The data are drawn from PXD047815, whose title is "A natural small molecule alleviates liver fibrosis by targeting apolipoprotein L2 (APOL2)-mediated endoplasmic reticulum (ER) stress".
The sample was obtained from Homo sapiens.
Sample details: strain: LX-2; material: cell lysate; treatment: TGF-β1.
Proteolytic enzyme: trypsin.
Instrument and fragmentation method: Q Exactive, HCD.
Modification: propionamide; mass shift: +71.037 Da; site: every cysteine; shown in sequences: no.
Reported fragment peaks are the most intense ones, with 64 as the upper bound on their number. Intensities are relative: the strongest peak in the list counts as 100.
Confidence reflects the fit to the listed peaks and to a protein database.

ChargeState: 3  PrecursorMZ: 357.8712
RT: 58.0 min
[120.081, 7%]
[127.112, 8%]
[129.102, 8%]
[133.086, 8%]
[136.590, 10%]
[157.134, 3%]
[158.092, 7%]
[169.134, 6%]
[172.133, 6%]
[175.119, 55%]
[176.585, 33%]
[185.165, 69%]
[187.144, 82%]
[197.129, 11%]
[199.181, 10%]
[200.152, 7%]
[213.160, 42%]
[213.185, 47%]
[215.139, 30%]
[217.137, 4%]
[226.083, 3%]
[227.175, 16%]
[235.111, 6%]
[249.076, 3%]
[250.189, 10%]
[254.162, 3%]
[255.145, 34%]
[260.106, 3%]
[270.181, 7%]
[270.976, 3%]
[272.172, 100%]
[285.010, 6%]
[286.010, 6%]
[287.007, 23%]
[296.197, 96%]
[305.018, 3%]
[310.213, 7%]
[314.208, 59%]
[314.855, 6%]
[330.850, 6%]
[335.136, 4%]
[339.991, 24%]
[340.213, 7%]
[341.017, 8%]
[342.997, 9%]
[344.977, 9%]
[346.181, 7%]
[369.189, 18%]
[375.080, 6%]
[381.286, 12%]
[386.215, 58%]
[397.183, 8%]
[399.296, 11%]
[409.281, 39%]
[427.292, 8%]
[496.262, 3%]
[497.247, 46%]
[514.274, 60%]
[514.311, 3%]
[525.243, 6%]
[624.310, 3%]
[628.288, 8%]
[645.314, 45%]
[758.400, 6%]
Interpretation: VITIMQNPR
Estimated probability: 99%
Modifications: none; Calculated monoisotopic mass: 1070.5906 Da; Share of listed intensity explained: 72%; Bonds covered: 7 of 8; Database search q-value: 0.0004; Organism: Homo sapiens; Neutral mass: 1070.592 Da
Labelled peaks: y2 at 272.172, b3-H2O at 296.197, int. IT-CO at 187.144, a2 at 185.165, y4 at 514.274, b3 at 314.208, y3 at 386.215, y1 at 175.119, y4-NH3 at 497.247, y5 at 645.314, b2 at 213.160, b4-H2O at 409.281, y2-NH3 at 255.145, int. IT at 215.139, y3-NH3 at 369.189, a4 at 399.296, int. IT-H2O at 197.129, y2^2+ at 136.590, y5-NH3 at 628.288, b4 at 427.292, y1-NH3 at 158.092, int. TIM at 346.181, y6 at 758.400, y4-H2O at 496.262, y2-H2O at 254.162, int. MQ at 260.106